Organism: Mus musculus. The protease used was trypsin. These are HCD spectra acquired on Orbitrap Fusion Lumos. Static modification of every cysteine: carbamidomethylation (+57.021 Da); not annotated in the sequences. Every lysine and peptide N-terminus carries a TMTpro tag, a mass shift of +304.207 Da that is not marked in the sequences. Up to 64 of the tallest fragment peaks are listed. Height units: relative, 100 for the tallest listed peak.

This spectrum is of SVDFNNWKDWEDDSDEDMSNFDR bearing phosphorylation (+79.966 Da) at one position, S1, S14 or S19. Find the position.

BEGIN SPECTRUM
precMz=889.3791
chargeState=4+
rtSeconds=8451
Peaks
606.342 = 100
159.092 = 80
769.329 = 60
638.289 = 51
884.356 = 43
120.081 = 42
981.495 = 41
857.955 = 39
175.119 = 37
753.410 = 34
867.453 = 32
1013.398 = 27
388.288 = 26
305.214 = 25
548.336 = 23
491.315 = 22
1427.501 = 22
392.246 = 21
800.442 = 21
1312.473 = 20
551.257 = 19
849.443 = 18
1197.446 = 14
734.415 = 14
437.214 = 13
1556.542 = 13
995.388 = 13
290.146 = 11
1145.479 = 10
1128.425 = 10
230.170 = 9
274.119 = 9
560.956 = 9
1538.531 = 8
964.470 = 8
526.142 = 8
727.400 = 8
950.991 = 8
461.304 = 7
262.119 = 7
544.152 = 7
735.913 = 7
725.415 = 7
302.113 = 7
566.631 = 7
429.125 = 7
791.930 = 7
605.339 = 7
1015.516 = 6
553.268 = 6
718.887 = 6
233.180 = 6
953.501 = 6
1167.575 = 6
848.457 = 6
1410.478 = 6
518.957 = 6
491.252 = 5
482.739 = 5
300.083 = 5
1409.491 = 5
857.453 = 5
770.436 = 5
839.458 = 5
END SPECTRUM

y5 at 638.289, y6 at 769.329 and y7 at 884.356 will fit S14 but will not fit S19. The ions b3 at 606.342, b9²⁺ at 857.955 and b6 at 981.495 fit S14 and not S1. site: S14 | peptide: SVDFNNWKDWEDDS[Phospho]DEDMSNFDR.

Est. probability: 99%
What each peak is:
m/z 120.08: F immonium
m/z 159.09: W immonium
m/z 175.12: y1
m/z 262.12: internal-FN
m/z 274.12: internal-DW-CO
m/z 290.15: y2
m/z 302.11: internal-DW
m/z 305.21: whole tag
m/z 392.25: b1
m/z 437.21: y3
m/z 491.32: b2
m/z 548.34: internal-KD
m/z 551.26: y4
m/z 606.34: b3
m/z 638.29: y5
m/z 725.42: a4
m/z 734.42: internal-WKD
m/z 753.41: b4
m/z 769.33: y6
m/z 791.93: b8-NH3²⁺
m/z 800.44: b8²⁺
m/z 839.46: a5
m/z 848.46: internal-NWKD
m/z 849.44: b5-H2O
m/z 857.96: b9²⁺
m/z 867.45: b5
m/z 884.36: y7
m/z 950.99: b10²⁺
m/z 953.50: a6
m/z 964.47: b6-NH3
m/z 981.50: b6
m/z 995.39: y8-H2O
m/z 1013.40: y8
m/z 1015.52: b11²⁺
m/z 1128.43: y9
m/z 1145.48: y16-H3PO4²⁺
m/z 1167.58: b7
m/z 1197.45: y10-H3PO4
m/z 1312.47: y11-H3PO4
m/z 1427.50: y12-H3PO4
m/z 1556.54: y13-H3PO4